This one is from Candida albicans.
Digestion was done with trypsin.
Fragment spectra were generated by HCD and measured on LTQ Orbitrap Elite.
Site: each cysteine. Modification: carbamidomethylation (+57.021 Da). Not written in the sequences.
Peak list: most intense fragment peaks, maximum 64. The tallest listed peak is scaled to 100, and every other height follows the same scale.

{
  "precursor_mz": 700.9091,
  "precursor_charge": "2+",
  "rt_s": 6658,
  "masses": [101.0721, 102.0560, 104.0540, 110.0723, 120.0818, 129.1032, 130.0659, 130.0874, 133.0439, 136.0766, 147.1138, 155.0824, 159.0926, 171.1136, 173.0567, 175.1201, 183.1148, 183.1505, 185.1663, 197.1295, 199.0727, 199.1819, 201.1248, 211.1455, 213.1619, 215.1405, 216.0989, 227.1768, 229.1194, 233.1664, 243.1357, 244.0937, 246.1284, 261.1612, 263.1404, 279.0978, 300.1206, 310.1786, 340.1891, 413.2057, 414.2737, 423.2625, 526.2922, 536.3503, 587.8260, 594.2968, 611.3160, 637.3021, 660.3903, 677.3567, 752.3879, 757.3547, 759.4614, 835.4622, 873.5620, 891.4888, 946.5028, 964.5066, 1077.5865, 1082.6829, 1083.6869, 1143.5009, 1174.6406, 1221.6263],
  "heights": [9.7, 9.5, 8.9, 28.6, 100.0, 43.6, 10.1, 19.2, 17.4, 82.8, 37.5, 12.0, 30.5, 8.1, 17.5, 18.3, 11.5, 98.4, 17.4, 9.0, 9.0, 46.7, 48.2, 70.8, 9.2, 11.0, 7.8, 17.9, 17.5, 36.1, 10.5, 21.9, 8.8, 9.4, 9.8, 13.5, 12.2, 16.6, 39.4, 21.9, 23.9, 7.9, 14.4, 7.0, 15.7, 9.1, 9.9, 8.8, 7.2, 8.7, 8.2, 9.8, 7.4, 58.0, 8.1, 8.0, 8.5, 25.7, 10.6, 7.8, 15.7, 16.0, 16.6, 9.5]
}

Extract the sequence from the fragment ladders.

Converting the precursor at m/z 700.9091 (2+) to neutral mass gives 1399.804 Da.

Series: y; read from: C-terminus; start: water plus a proton (19.018):
y1 147.1138: +128.0960 = K
y2 310.1786: +163.0648 = Y
y3 423.2625: +113.0839 = L/I
y4 536.3503: +113.0878 = L/I
y? 835.4622: +299.1119 = unidentified residues
y? 964.5066: +129.0444 = E
y? 1077.5865: +113.0799 = L/I
y? 1174.6406: +97.0541 = P
MH+ minus the last y ion: 226.17 = perhaps L/I + L/I

What the steps support is {226.17}PLE{299.1119}LLYK; they leave the rest open. L = Leu or Ile.

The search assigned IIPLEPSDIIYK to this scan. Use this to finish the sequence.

II weighs 226.168, for the gap of 226.17.
PSD weighs 299.112, for the gap of 299.1119.
The whole peptide comes to 1399.796 Da, against 1399.804 measured.

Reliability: confident
Marked peaks:
m/z 147.1138: y1
m/z 310.1786: y2
m/z 423.2625: y3
m/z 536.3503: y4
m/z 835.4622: y7
m/z 964.5066: y8
m/z 1077.5865: y9
m/z 1174.6406: y10
m/z 587.8260: y10^2+
m/z 227.1768: b2
m/z 129.1032: y1-18
m/z 130.0874: y1-17
m/z 946.5028: y8-18
m/z 199.1819: a2
m/z 300.1206: internal PSD
m/z 340.1891: internal PLE
m/z 413.2057: internal PSDI
m/z 526.2922: internal PSDII
m/z 102.0560: imm. E
m/z 136.0766: imm. Y